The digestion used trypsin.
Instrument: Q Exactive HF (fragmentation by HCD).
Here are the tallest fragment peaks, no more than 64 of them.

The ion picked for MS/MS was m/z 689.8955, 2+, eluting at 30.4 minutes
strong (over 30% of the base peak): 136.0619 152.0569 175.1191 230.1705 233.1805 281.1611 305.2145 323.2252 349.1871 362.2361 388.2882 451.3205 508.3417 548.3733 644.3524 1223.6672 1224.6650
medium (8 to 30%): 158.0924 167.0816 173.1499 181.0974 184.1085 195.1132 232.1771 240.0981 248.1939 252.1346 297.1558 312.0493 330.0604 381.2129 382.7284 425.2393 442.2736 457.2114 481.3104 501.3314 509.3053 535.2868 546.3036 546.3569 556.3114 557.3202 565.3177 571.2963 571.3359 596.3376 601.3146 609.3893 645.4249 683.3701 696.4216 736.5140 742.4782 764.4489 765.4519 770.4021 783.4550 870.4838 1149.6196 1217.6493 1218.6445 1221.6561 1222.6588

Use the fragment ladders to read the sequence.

The precursor at m/z 689.8955, charge 2+, has a neutral mass of 1377.776 Da.

The y series goes from the C-terminus, and its starting value is water plus a proton (19.018):
y1 451.3205: +432.3027 = K(+304.21)
y2 508.3417: +57.0212 = G
y3 609.3893: +101.0476 = T
y4 696.4216: +87.0323 = S
y5 783.4550: +87.0334 = S
y6 870.4838: +87.0288 = S
Last y ion to MH+: 508.30 = a gap (could be F + G, after taking off the terminal +304.21, in either order)

Start at 1.007 (a proton) and follow the b series from the N-terminus:
b1 362.2361: +361.2288 = G with the terminal +304.21
b2 509.3053: +147.0692 = F
b3 596.3376: +87.0323 = S
b4 683.3701: +87.0325 = S
b5 770.4021: +87.0320 = S
Difference between MH+ less water and the last b ion: 590.37 = an open gap

matched_peptide = (tmtpro)-GFSSSTGK(tmtpro); calculated_mass = 1377.775 Da.

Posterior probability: 99%
Peak labels: 451.3205 y(1), 305.2145 cleaved tag, 508.3417 y(2), 362.2361 b(1), 509.3053 b(2), 481.3104 a(2), 783.4550 y(5), 596.3376 b(3), 696.4216 y(4), 609.3893 y(3), 770.4021 b(5), 683.3701 b(4), 870.4838 y(6)